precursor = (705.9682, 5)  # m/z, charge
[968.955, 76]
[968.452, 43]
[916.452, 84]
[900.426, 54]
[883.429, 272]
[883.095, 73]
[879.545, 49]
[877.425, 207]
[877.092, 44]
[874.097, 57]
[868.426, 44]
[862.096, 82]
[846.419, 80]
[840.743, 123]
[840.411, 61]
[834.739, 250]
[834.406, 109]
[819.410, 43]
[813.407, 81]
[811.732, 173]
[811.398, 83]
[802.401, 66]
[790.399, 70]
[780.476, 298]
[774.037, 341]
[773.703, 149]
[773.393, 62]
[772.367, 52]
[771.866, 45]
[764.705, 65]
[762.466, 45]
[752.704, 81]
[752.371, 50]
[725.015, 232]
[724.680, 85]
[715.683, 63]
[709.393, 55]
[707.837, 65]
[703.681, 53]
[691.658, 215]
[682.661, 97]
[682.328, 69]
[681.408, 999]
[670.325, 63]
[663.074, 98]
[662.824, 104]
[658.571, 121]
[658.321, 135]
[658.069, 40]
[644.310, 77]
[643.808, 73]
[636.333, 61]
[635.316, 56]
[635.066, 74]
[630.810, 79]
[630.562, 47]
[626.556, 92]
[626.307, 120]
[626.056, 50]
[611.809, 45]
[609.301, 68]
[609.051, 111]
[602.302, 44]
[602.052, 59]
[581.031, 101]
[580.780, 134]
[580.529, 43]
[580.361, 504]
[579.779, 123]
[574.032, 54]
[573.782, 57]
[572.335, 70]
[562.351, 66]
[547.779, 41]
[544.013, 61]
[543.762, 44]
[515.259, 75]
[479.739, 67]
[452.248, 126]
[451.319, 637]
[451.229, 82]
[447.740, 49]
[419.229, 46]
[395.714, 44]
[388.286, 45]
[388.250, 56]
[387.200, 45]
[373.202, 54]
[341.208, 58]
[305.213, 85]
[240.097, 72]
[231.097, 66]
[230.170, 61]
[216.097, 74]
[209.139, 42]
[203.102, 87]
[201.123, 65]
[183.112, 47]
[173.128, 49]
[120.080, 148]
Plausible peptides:
1. [TMTpro]-M[Oxidation]PSHQGAEQQQQQHHVFISQVVTEK[TMTpro] - very strong
Modifications: a TMTpro tag on the N-terminus, oxidation on M1 and a TMTpro tag on K25; Explained intensity: 55%; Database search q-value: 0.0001; Taxon: Homo sapiens
Fragment matches:
* 120.080 = immonium F
* 173.128 = int. IS-CO
* 183.112 = int. IS-H2O
* 201.123 = int. IS
* 203.102 = int. TE-CO
* 216.097 = int. SQ
* 231.097 = int. TE
* 305.213 = tag ion
* 341.208 = y3++
* 387.200 = b4++
* 451.229 = b5++
* 451.319 = y1
* 452.248 = b1
* 479.739 = b6++
* 515.259 = b7++
* 562.351 = y2-H2O
* 572.335 = b3-CH4SO
* 579.779 = b8++
* 580.361 = y2
* 636.333 = b3
* 643.808 = b9++
* 644.310 = b9++ 13C
* 681.408 = y3
* 691.658 = b15+++
* 707.837 = b10++
* 709.393 = b4-CH4SO
* 724.680 = b16+++
* 762.466 = y4-H2O
* 771.866 = b11++
* 772.367 = b11++ 13C
* 773.393 = b4
* 773.703 = b17+++
* 774.037 = b17+++ 13C
* 780.476 = y4
* 811.398 = b18+++
* 811.732 = b18+++ 13C
* 840.411 = b19+++
* 840.743 = b19+++ 13C
* 879.545 = y5
* 883.095 = b20+++
* 968.452 = b14++
* 968.955 = b14++ 13C

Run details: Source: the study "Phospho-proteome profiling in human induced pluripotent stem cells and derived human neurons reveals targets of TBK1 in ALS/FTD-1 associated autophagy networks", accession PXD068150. The material is from Homo sapiens. Proteins were cut into peptides with trypsin. Peptides were fragmented with HCD.